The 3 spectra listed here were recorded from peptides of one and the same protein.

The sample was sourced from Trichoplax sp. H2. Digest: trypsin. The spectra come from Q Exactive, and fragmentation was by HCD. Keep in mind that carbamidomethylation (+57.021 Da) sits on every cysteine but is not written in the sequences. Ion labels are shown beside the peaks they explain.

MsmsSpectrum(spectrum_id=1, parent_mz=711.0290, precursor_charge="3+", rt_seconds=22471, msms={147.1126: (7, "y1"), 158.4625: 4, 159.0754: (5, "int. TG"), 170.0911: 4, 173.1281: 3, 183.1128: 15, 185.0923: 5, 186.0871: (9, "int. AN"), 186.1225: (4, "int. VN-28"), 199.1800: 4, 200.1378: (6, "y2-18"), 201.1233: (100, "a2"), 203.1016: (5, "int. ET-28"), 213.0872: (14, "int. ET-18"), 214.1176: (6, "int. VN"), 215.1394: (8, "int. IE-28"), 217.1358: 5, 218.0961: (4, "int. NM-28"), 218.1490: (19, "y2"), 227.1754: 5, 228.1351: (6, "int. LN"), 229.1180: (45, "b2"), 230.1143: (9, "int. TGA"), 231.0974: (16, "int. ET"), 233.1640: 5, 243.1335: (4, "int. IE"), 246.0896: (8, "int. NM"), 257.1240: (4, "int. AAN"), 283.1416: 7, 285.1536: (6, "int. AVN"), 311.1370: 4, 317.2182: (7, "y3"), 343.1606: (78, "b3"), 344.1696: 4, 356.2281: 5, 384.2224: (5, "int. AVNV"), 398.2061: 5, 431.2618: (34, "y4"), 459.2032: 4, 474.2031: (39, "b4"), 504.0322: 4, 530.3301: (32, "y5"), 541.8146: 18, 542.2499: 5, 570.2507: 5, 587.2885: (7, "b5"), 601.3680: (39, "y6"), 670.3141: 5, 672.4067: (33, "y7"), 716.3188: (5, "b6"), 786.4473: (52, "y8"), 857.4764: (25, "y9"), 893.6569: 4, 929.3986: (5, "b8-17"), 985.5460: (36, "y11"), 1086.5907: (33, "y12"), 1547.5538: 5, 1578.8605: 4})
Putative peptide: DLNMIETEVTGAANAAVNVAK (near certain, 99%)

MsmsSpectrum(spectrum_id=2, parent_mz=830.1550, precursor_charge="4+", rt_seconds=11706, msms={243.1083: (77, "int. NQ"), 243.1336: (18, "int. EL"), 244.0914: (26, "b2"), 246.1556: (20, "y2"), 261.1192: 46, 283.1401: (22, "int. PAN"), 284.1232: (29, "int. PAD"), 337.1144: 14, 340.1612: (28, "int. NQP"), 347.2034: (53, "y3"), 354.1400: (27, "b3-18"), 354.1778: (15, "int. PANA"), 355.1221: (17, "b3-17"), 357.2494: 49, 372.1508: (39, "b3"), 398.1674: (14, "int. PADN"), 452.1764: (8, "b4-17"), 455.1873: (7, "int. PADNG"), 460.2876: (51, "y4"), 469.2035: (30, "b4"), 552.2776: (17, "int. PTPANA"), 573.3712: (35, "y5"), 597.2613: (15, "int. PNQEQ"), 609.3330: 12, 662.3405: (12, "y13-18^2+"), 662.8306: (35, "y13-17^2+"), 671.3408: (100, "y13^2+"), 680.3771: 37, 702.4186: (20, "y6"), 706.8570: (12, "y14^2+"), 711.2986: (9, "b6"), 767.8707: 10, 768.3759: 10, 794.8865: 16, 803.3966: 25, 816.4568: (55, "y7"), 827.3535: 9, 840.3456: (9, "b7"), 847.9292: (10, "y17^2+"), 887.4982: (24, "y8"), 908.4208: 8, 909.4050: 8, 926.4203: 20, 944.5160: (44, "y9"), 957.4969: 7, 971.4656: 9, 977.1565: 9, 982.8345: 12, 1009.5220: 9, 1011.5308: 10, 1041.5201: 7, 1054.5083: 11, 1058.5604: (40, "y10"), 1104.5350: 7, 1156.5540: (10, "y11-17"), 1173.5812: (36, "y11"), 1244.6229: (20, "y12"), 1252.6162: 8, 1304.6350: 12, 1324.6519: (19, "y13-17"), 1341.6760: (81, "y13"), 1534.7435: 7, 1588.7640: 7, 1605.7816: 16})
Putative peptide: (+42.01)-SNQPNQEQTEVKPTPANAPADNGANELLTAR (near certain, 98%)

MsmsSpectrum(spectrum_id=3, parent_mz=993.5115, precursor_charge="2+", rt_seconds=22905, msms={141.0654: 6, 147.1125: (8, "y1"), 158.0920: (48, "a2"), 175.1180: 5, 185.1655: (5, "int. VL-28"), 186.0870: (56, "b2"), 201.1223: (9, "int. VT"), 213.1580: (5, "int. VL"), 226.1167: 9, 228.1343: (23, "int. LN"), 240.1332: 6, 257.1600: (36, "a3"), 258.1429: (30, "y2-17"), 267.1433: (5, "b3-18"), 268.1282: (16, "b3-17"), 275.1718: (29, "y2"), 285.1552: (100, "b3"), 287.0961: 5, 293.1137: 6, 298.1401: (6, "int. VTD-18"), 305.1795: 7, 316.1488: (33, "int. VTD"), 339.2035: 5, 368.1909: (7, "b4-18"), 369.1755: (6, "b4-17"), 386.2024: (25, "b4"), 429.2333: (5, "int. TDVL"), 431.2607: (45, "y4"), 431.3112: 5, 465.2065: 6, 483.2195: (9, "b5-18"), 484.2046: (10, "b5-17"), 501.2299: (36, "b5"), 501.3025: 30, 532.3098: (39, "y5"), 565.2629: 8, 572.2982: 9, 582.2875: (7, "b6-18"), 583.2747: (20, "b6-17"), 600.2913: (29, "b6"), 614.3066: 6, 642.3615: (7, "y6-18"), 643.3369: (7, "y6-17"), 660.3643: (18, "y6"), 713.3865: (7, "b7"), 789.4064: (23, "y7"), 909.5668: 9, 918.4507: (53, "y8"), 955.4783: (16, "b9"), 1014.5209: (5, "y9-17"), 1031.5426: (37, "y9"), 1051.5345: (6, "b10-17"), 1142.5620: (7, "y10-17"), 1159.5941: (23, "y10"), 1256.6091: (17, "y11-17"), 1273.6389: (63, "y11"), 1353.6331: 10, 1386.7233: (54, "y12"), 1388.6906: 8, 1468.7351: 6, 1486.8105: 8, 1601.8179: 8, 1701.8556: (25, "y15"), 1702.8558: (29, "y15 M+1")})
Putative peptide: NAVTDVLNQIEEQTGVQK (near certain, 99%)

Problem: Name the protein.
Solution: Receptor expression-enhancing protein (TRIADDRAFT_37376, B3RSD9, Trichoplax adhaerens).

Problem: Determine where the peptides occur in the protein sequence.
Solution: SNQPNQEQTEVKPTPANAPADNGANELLTAR (2-32), NAVTDVLNQIEEQTGVQK (43-60), DLNMIETEVTGAANAAVNVAK (181-201).

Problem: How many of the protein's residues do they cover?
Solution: 70 of 229 amino acid residues (31%).